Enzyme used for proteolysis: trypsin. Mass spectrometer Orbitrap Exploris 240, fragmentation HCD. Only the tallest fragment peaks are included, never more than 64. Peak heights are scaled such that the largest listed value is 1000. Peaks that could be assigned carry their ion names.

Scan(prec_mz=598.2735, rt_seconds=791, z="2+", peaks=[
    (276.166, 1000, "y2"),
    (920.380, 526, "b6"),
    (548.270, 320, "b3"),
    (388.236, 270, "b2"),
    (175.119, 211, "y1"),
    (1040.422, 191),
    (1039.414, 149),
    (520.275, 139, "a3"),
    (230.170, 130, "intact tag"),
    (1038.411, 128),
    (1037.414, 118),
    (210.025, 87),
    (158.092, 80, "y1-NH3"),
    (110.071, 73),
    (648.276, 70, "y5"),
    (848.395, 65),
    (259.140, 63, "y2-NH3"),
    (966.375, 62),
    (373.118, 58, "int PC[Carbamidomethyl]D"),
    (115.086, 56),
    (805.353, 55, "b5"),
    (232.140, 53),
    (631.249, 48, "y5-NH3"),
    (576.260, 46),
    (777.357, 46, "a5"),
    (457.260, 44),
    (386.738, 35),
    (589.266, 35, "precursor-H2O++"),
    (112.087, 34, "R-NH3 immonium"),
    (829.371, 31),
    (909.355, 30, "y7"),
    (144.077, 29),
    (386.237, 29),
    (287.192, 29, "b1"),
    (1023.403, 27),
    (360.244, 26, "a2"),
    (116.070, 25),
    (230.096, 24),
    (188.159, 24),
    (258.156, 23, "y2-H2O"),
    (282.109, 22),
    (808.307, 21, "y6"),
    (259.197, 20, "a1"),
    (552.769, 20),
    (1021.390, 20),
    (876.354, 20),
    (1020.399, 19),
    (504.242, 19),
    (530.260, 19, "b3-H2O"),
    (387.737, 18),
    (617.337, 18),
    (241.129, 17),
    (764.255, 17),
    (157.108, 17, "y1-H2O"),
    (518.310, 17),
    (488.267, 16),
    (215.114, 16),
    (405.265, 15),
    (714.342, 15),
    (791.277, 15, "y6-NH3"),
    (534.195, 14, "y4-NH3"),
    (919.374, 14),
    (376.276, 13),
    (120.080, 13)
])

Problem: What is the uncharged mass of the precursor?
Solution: Evaluating 2 × (m/z − 1.00728) gives 1194.532 Da.

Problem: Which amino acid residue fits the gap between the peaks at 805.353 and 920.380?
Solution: The residue mass of aspartate (D) is 115.027, which matches the gap of 115.027.

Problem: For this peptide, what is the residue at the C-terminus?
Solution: R, arginine.

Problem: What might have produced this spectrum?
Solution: [TMT6plex]-GTC[Carbamidomethyl]PC[Carbamidomethyl]DTR (0.99)

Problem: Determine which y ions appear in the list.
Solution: y1, y2, y5, y6 and y7.

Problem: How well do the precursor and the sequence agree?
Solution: The m/z should be 598.2735 in theory, so the error is 0.0 ppm.

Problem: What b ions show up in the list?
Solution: b1, b2, b3, b5 and b6.